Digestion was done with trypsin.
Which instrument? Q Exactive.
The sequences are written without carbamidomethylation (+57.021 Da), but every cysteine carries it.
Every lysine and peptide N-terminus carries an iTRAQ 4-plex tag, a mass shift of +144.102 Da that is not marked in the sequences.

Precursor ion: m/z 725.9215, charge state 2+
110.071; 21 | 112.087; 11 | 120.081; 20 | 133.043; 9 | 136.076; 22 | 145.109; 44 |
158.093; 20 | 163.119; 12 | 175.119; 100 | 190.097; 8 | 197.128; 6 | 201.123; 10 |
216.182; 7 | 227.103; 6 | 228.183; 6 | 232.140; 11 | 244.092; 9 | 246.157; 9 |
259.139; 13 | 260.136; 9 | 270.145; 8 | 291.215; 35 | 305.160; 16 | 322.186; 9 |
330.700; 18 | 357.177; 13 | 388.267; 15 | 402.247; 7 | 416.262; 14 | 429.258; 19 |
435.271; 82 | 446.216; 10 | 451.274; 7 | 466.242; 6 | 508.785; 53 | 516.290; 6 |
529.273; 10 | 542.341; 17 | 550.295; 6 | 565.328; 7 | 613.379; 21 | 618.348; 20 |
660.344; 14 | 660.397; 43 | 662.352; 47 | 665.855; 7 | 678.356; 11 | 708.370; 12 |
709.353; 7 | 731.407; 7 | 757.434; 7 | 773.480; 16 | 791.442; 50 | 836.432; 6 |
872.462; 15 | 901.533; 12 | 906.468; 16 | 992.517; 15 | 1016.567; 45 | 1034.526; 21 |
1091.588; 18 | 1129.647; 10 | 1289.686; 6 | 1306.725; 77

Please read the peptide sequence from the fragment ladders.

A neutral mass of 1449.828 Da follows from the precursor at m/z 725.9215 with charge 2+.

y ions, from the C-terminus, starting at water plus a proton (19.018):
y1 175.119: +156.101 = R
y2 322.186: +147.067 = F
y3 435.271: +113.085 = L/I
y4 550.295: +115.024 = D
y5 678.356: +128.061 = Q
y6 791.442: +113.086 = L/I
y7 906.468: +115.026 = D
y8 1034.526: +128.058 = Q
How far from the last y ion to MH+? 416.31 = K(+144.10) with the terminal +144.10

b series (read from the N-terminus; start 1.007, a proton):
b(n) 660.397: +659.390 = an open gap
b(n) 773.480: +113.083 = L/I
b(n) 901.533: +128.053 = Q
b(n) 1016.567: +115.034 = D
b(n) 1129.647: +113.080 = L/I
Last b ion to MH+ minus water: 303.18 = a mass that would fit F + R

Peptide match KQDLQDLFR; calc. mass 1449.818 Da. The masses do not tell L from I, so that choice is not read from the ladders.

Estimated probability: 90%
Fragment annotation:
112.087 → imm R-NH3
120.081 → imm F
145.109 → tag ion
158.093 → y1-NH3
175.119 → y1
244.092 → int QD
305.160 → y2-NH3
322.186 → y2
357.177 → int QDL
435.271 → y3
451.274 → b5²⁺
508.785 → b6²⁺
550.295 → y4
565.328 → b7²⁺
660.344 → y5-H2O
660.397 → b3
678.356 → y5
773.480 → b4
791.442 → y6
901.533 → b5
906.468 → y7
1016.567 → b6
1034.526 → y8
1129.647 → b7